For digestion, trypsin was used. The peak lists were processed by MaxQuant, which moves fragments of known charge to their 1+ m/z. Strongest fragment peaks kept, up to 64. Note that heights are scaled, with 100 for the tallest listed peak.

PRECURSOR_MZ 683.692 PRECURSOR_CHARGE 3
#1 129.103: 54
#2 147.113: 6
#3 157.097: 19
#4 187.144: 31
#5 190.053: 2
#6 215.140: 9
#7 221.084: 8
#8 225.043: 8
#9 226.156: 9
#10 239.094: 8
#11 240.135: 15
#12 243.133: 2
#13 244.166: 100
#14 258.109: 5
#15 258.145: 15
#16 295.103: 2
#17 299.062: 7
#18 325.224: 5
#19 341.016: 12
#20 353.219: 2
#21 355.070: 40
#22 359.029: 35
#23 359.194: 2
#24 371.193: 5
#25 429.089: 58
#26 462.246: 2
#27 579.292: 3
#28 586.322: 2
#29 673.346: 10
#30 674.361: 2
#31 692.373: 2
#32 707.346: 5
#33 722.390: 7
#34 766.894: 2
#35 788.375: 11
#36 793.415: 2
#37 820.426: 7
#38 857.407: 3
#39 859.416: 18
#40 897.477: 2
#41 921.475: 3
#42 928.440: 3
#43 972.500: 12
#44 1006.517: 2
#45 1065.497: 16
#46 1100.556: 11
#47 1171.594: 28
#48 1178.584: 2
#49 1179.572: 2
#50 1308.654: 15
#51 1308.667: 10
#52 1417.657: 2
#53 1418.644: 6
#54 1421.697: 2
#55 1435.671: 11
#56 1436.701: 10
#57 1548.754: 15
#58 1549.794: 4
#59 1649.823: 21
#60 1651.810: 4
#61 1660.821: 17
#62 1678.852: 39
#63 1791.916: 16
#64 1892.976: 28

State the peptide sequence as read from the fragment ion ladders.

With m/z 683.692 and charge 3+, the precursor has a neutral mass of 2048.054 Da.

Here is the y series, read from the C-terminus and starting from water plus a proton (19.018):
y1 147.113: +128.095 = K
y2 244.166: +97.053 = P
y3 359.194: +115.028 = D
y5 586.322: +227.128 = a gap, perhaps A + R, or L/I + N, or Q + V
y6 673.346: +87.024 = S
y7 788.375: +115.029 = D
y8 859.416: +71.041 = A
y9 972.500: +113.084 = L/I
y10 1100.556: +128.056 = Q
y11 1171.594: +71.038 = A
y12 1308.654: +137.060 = H
y14 1549.794: +241.140 = a gap, perhaps L/I + Q
y15 1678.852: +129.058 = E
y17 1892.976: +214.124 = a gap, perhaps L/I + T
Subtracting the last y ion from MH+: 156.09 = a gap, perhaps R, or G + V

b-ion ladder, read starting at the N-terminus, from a single proton (1.007):
b 157.097: +156.090 = a gap, perhaps R, or G + V
b 258.145: +101.048 = T

b 258.145 plus y 1678.852 differs from the neutral mass plus two protons by 113.07 = L/I

These singly charged ions give only part of the sequence: (156.090 Da)TLE(241.140 Da)HAQLADS(227.128 Da)DPK. Each L may be isoleucine.

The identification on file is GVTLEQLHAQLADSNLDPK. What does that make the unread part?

GV accounts for the 156.090 gap (calc. 156.090).
QL accounts for the 241.140 gap (calc. 241.143).
NL accounts for the 227.128 gap (calc. 227.127).
The peptide's calculated mass is 2048.054 Da.

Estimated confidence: confident, 99%
Annotated peaks:
y1 147.113
y2 244.166
y3 359.194
y5 586.322
y6 673.346
y7 788.375
y8 859.416
y9 972.500
y10 1100.556
y11 1171.594
y12 1308.654
y14 1549.794
y15 1678.852
y16 1791.916
y17 1892.976
b2 157.097
b3 258.145
y2-H2O 226.156
y14-NH3^2 766.894
y15-H2O 1660.821
b3-H2O 240.135
b4-H2O 353.219
a2 129.103
int(TL-CO) 187.144
int(TL) 215.140
int(LE) 243.133
int(EQ) 258.109
int(LEQ) 371.193